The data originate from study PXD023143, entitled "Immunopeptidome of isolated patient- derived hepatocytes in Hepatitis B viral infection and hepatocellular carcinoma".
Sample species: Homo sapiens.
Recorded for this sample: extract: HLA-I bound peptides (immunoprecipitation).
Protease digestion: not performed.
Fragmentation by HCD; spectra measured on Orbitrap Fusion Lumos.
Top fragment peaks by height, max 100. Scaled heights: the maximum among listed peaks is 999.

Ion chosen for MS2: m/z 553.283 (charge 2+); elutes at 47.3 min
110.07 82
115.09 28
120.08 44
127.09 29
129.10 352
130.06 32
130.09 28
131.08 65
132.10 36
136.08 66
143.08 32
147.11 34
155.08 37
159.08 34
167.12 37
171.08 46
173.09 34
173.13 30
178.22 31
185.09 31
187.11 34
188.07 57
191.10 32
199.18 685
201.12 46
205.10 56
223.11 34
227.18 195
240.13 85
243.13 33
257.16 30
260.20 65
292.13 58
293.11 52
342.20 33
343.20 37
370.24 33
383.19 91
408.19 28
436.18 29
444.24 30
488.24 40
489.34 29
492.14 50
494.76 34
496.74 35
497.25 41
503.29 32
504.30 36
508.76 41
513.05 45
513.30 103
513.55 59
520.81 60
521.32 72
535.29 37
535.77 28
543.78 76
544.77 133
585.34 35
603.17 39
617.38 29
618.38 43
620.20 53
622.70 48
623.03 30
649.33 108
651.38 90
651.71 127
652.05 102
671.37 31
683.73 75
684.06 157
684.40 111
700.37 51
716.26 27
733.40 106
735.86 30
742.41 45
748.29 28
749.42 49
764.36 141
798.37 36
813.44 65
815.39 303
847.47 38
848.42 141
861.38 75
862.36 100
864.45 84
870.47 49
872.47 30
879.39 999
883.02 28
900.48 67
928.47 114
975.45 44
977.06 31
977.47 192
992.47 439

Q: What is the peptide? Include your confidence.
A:
#1 ILDDNM[+15.9949]QKL - 99%

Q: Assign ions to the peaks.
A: 132.10: y1, 199.18: a2, 227.18: b2, 260.20: y2, 342.20: b3, 370.24: y3-H2O, 492.14: int DDNM[+15.9949], 496.74: y8++, 535.29: y4, 544.77: precursor-NH3++, 585.34: y5-CH4SO, 649.33: y5, 700.37: y6-CH4SO, 764.36: y6, 815.39: y7-CH4SO, 861.38: y7-H2O, 862.36: y7-NH3, 879.39: y7, 928.47: y8-CH4SO, 975.45: y8-NH3, 992.47: y8

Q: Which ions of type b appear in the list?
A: b2 and b3.